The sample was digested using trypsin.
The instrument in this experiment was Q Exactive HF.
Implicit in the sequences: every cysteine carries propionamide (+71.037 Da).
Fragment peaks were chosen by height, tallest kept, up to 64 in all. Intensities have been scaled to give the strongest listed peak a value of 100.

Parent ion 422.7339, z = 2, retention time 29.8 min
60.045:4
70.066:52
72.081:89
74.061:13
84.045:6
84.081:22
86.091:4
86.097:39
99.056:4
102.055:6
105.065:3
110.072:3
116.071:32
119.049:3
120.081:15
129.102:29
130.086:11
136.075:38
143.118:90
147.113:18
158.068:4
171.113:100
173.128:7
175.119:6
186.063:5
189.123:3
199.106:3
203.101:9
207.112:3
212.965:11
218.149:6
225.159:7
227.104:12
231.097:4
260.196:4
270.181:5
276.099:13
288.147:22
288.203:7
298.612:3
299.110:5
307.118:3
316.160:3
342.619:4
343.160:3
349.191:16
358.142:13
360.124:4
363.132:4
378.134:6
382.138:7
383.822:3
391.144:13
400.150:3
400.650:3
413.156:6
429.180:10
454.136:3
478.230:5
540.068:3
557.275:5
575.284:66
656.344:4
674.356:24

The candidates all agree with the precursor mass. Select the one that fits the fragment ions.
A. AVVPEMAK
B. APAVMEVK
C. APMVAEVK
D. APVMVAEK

(A)

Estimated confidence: firm
Peak labels:
b2: 171.11
a2: 143.12
imm V: 72.08
y5: 575.28
imm P: 70.07
y1-H2O: 129.10
y6: 674.36
imm K-NH3: 84.08
y5++: 288.15
y1: 147.11
y3: 349.19
internal-PEM: 358.14
internal-PE: 227.10
y1-NH3: 130.09
internal-PEMA: 429.18
imm E: 102.06
y2: 218.15
imm E-H2O: 84.05
y4: 478.23
b3: 270.18
y5-H2O: 557.28
y6-H2O: 656.34
internal-PE-CO: 199.11